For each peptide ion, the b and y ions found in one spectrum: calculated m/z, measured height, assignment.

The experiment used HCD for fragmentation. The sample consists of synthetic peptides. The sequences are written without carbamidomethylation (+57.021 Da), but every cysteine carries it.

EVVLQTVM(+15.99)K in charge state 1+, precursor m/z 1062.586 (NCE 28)
(229.118 170) (b2)
(294.148 400) (y2)
(328.187 619) (b3)
(393.217 420) (y3)
(441.271 420) (b4)
(494.264 999) (y4)
(569.329 410) (b5)
(622.323 569) (y5)
(670.377 769) (b6)
(735.407 629) (y6)
(769.445 340) (b7)
(834.475 360) (y7)
(916.481 140) (b8)
(933.544 40) (y8)

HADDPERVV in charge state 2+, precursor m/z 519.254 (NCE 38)
(209.103 290) (b2)
(217.155 10) (y2)
(324.130 50) (b3)
(373.256 70) (y3)
(411.180 30) (b7^2+)
(439.157 180) (b4)
(502.298 10) (y4)
(536.210 20) (b5)
(599.351 999) (y5)
(665.253 10) (b6)
(714.378 120) (y6)
(829.405 140) (y7)
(900.442 250) (y8)

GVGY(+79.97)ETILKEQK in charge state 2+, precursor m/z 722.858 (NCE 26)
(147.113 90) (y1)
(157.097 60) (b2)
(214.119 40) (b3)
(275.171 130) (y2)
(404.214 120) (y3)
(457.148 120) (b4)
(532.309 280) (y4)
(586.191 70) (b5)
(616.302 100) (y9^2+)
(644.813 999) (y10^2+)
(645.393 310) (y5)
(649.805 20) (b11^2+)
(687.239 60) (b6)
(694.347 80) (y11^2+)
(758.477 130) (y6)
(800.323 110) (b7)
(859.525 170) (y7)
(913.407 90) (b8)
(988.567 160) (y8)
(1041.502 40) (b9)
(1170.544 100) (b10)
(1231.597 20) (y9)
(1288.618 160) (y10)
(1298.603 90) (b11)

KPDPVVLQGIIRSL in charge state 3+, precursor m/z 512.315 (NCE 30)
(132.102 30) (y1)
(219.134 20) (y2)
(226.155 20) (b2)
(301.205 30) (y5^2+)
(318.689 50) (b6^2+)
(341.182 40) (b3)
(375.235 210) (y3)
(393.745 60) (y7^2+)
(438.235 30) (b4)
(439.261 20) (b8^2+)
(450.287 30) (y8^2+)
(467.771 50) (b9^2+)
(488.319 450) (y4)
(537.303 270) (b5)
(601.403 130) (y5)
(636.372 969) (b6)
(658.425 999) (y6)
(658.906 20) (b12^2+)
(702.422 10) (b13^2+)
(749.456 350) (b7)
(786.483 320) (y7)
(877.514 40) (b8)
(899.567 40) (y8)
(934.536 80) (b9)

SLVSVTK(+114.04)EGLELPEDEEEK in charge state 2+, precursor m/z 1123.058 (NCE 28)
(147.113 30) (y1)
(201.123 120) (b2)
(276.155 50) (y2)
(300.192 70) (b3)
(387.224 80) (b4)
(405.198 40) (y3)
(486.292 20) (b5)
(534.241 90) (y4)
(587.340 70) (b6)
(649.268 90) (y5)
(778.310 20) (y6)
(829.478 130) (b7)
(829.891 40) (y13^2+)
(875.363 999) (y7)
(880.415 100) (y14^2+)
(929.949 50) (y15^2+)
(958.520 210) (b8)
(973.465 180) (y16^2+)
(988.447 360) (y8)
(1015.542 50) (b9)
(1023.000 50) (y17^2+)
(1117.490 240) (y9)
(1128.626 70) (b10)
(1230.574 70) (y10)
(1257.668 110) (b11)
(1287.595 450) (y11)
(1370.753 240) (b12)
(1416.638 260) (y12)
(1658.776 60) (y13)
(1759.823 120) (y14)

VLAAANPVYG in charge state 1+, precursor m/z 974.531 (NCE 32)
(213.160 260) (b2)
(239.103 380) (y2)
(284.197 480) (b3)
(338.171 70) (y3)
(355.234 380) (b4)
(426.271 310) (b5)
(435.224 999) (y4)
(540.314 430) (b6)
(549.267 150) (y5)
(637.367 220) (b7)
(736.435 110) (b8)
(899.499 20) (b9)

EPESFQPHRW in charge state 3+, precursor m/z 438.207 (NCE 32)
(205.097 120) (y1)
(227.103 20) (b2)
(298.159 130) (y4^2+)
(361.198 120) (y2)
(479.238 70) (y7^2+)
(498.257 120) (y3)
(543.759 20) (y8^2+)
(595.310 999) (y4)
(723.369 110) (y5)
(870.437 40) (y6)

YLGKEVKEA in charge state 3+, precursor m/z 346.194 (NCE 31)
(347.193 999) (y3)
(352.203 182) (y6^2+)
(380.714 454) (y7^2+)
(437.256 182) (y8^2+)
(446.261 272) (y4)
(575.304 454) (y5)
(760.420 363) (y7)

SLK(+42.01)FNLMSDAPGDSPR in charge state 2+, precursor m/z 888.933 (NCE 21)
(175.119 40) (y1)
(272.172 120) (y2)
(359.204 180) (y3)
(371.229 360) (b3)
(474.231 20) (y4)
(518.297 130) (b4)
(531.252 30) (y5)
(628.305 999) (y6)
(632.340 110) (b5)
(699.342 250) (y7)
(745.424 280) (b6)
(788.875 420) (y14^2+)
(814.369 170) (y8)
(845.417 20) (y15^2+)
(876.465 200) (b7)
(901.401 649) (y9)
(963.497 70) (b8)
(1032.442 589) (y10)
(1078.524 110) (b9)
(1145.526 180) (y11)
(1149.561 350) (b10)
(1259.568 330) (y12)
(1406.637 410) (y13)
(1418.662 60) (b13)
(1505.694 50) (b14)
(1576.742 20) (y14)

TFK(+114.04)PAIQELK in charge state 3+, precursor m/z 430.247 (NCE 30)
(147.113 999) (y1)
(246.134 170) (b3^2+)
(249.123 240) (b2)
(260.197 999) (y2)
(389.239 230) (y3)
(399.740 320) (y7^2+)
(491.261 480) (b3)
(517.298 799) (y4)
(520.809 200) (y8^2+)
(588.314 170) (b4)
(659.351 390) (b5)
(701.419 290) (y6)
(798.472 709) (y7)

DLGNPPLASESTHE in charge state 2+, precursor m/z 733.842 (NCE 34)
(148.060 30) (y1)
(229.118 460) (b2)
(285.119 250) (y2)
(286.140 230) (b3)
(386.167 70) (y3)
(400.183 110) (b4)
(473.199 120) (y4)
(485.727 200) (y9^2+)
(497.235 30) (b5)
(534.254 999) (y10^2+)
(602.242 60) (y5)
(689.274 180) (y6)
(760.311 240) (y7)
(873.395 110) (y8)
(970.448 400) (y9)
(1067.500 609) (y10)
(1181.543 10) (y11)
(1238.565 10) (y12)

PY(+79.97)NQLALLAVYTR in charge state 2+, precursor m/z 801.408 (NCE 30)
(175.119 100) (y1)
(276.167 30) (y2)
(341.090 410) (b2)
(439.230 270) (y3)
(455.133 290) (b3)
(538.298 210) (y4)
(583.191 529) (b4)
(609.336 470) (y5)
(696.275 240) (b5)
(722.420 460) (y6)
(767.312 160) (b6)
(835.504 470) (y7)
(880.396 130) (b7)
(906.541 999) (y8)
(993.481 40) (b8)
(1019.625 500) (y9)
(1064.518 40) (b9)
(1147.683 210) (y10)
(1261.726 400) (y11)
(1504.756 100) (y12)

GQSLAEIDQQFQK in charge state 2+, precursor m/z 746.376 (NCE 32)
(147.113 170) (y1)
(186.087 889) (b2)
(273.119 679) (b3)
(275.171 150) (y2)
(386.203 40) (b4)
(422.240 410) (y3)
(453.738 10) (y7^2+)
(457.241 70) (b5)
(550.298 240) (y4)
(586.283 60) (b6)
(678.357 390) (y5)
(699.367 20) (b7)
(793.384 699) (y6)
(814.394 20) (b8)
(906.468 629) (y7)
(942.453 10) (b9)
(1035.510 749) (y8)
(1070.511 20) (b10)
(1106.548 999) (y9)
(1219.632 200) (y10)
(1306.664 370) (y11)

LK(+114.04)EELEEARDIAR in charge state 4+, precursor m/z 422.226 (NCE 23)
(175.119 10) (y1)
(178.618 20) (b2^2+)
(243.140 40) (b3^2+)
(246.156 30) (y2)
(307.661 40) (b4^2+)
(315.688 20) (y5^2+)
(320.502 10) (y8^3+)
(351.206 160) (y6^2+)
(356.229 40) (b2)
(358.196 60) (y9^3+)
(359.240 20) (y3)
(364.203 20) (b5^2+)
(415.728 500) (y7^2+)
(428.724 10) (b6^2+)
(444.225 10) (y11^3+)
(474.267 10) (y4)
(480.249 999) (y8^2+)
(485.272 40) (b3)
(524.937 170) (y12^3+)
(536.791 320) (y9^2+)
(601.312 90) (y10^2+)
(614.314 240) (b4)
(665.833 150) (y11^2+)
(727.398 70) (b5)